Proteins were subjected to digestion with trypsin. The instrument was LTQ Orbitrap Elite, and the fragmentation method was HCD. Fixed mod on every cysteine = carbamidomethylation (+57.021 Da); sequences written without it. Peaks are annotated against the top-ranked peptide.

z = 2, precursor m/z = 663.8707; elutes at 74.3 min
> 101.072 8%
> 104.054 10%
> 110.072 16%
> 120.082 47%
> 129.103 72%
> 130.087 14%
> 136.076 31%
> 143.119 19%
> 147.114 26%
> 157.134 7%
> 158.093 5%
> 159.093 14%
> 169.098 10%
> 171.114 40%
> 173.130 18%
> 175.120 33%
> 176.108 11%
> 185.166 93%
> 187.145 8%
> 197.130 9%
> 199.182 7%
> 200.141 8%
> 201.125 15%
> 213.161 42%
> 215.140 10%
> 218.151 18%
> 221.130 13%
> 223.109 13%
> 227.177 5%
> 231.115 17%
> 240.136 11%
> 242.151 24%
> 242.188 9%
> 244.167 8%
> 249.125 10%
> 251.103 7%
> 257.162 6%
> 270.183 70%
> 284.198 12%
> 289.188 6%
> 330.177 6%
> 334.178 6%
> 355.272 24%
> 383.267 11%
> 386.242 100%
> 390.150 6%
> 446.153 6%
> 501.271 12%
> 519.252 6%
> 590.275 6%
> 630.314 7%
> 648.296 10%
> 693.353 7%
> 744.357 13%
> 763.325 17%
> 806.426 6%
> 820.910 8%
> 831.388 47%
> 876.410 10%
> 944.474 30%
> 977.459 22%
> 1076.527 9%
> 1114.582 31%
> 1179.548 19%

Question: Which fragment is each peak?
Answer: 129.10 [y1-H2O+], 130.09 [y1-NH3+], 143.12 [internal GL-CO], 147.11 [y1+], 169.10 [internal PA], 171.11 [internal GL], 185.17 [a2+], 199.18 [internal LL-CO], 200.14 [y2-H2O+], 201.13 [y2-NH3+], 213.16 [b2+], 218.15 [y2+], 227.18 [internal LL], 240.14 [internal PAA], 242.19 [a3+], 270.18 [b3+], 284.20 [internal GLL], 289.19 [y3+], 355.27 [a4+], 383.27 [b4+], 386.24 [y4+], 446.15 [internal SNED], 501.27 [y5+], 630.31 [y6+], 744.36 [y7+], 831.39 [y8+], 944.47 [y9+], 1114.58 [y11+]

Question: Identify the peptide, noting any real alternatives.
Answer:
1) LVGLLSNEDPAAK, 0.99
Probably co-isolated: FTVTLDETNER, charge 2, m/z 662.82; its peaks: 175.12 [y1+], 249.13 [b2+], 519.25 [y4+], 648.30 [y5+], 763.33 [y6+], 876.41 [y7+], 977.46 [y8+], 1076.53 [y9+]